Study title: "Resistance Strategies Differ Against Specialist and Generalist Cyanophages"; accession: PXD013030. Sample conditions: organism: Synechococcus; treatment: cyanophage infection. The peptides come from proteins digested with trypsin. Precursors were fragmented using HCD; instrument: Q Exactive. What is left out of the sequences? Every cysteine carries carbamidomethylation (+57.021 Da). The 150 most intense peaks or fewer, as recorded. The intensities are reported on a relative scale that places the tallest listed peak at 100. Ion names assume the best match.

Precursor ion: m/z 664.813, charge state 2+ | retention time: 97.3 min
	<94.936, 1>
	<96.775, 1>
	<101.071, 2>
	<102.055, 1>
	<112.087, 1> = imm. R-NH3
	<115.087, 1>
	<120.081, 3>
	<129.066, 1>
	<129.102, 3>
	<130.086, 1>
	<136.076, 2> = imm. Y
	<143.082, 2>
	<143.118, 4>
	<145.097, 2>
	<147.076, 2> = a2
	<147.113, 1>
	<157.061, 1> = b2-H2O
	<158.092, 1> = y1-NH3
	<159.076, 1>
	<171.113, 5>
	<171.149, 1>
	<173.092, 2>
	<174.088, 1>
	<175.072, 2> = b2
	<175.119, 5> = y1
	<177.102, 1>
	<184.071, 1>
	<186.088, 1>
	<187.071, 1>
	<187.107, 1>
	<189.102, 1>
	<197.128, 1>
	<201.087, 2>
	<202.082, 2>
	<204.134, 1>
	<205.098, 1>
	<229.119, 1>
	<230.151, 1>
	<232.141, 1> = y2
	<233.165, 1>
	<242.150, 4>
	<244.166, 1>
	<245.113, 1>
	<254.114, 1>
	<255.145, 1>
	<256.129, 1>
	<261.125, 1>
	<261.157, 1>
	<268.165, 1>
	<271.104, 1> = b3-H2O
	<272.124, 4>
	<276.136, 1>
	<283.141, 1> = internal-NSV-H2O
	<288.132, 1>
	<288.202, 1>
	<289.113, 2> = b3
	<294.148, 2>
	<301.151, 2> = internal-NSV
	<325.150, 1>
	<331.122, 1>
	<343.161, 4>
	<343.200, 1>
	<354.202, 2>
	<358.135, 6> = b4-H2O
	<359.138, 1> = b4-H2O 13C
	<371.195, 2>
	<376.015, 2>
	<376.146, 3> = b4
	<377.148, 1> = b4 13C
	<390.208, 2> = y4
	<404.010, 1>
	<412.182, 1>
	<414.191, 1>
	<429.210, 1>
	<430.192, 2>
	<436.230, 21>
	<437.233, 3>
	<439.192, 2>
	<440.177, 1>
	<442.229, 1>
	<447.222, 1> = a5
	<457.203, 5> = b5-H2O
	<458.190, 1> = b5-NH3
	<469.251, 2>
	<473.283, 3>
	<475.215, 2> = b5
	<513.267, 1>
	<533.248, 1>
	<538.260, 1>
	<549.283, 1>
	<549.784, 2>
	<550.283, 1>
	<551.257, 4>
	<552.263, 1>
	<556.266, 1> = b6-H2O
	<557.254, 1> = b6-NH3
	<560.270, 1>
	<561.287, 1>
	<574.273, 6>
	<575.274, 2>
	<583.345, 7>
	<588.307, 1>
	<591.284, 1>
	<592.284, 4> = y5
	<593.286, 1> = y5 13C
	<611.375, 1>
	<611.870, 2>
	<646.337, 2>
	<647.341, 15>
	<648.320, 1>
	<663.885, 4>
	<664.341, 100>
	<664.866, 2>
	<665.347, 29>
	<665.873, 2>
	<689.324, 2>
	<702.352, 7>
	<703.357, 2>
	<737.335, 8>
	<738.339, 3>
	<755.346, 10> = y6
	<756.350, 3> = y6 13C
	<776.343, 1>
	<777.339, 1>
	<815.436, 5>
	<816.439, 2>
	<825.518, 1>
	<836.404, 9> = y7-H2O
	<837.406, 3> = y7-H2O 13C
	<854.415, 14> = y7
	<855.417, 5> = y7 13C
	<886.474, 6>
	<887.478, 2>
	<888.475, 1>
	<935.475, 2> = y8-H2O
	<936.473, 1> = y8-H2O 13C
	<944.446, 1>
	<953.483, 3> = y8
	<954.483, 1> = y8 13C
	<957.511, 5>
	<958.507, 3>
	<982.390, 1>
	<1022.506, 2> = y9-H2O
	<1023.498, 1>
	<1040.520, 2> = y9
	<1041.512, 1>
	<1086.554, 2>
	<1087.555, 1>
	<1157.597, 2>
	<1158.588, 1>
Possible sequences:
1. SSNSVVYW[+15.9949]GTGR (90%)
Formula: C57H85N17O20; Calculated mass: 1327.6157 Da; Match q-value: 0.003; Order not fixed by the main ion series: G9-T10